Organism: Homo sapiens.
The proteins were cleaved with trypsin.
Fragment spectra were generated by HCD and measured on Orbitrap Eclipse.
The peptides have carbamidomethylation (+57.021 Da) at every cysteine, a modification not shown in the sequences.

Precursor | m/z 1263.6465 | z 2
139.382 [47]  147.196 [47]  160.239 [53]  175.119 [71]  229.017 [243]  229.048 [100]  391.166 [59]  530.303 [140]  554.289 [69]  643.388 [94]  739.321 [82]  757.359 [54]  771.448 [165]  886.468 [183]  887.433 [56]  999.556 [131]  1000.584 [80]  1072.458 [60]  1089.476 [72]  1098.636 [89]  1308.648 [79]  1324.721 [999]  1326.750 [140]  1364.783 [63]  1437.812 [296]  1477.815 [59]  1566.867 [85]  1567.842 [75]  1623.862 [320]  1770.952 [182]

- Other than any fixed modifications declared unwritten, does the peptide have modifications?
  No, nothing to report.

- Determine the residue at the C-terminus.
  Arginine, written R.

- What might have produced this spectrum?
  1. LDLGNNEFGELPEVLDQIQNLR - 0.99

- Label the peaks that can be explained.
  y1 (175.119); y4 (530.303); y5 (643.388); y6 (771.448); y7 (886.468); y8 (999.556); y9 (1098.636); y11 (1324.721); y12 (1437.812); y13 (1566.867); y14 (1623.862); y15 (1770.952); b10 (1089.476); b7-NH3 (739.321); b10-NH3 (1072.458)

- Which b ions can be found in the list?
  b10.

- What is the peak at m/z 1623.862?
  m/z 1623.862 is labelled y14, which refers to the last 14 residues (GELPEVLDQIQNLR), charge 1+.

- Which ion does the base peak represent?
  Ion y11 is the peak at m/z 1324.721: the last 11 residues (PEVLDQIQNLR), charge 1+.

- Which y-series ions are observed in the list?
  y1, y4, y5, y6, y7, y8, y9, y11, y12, y13, y14 and y15.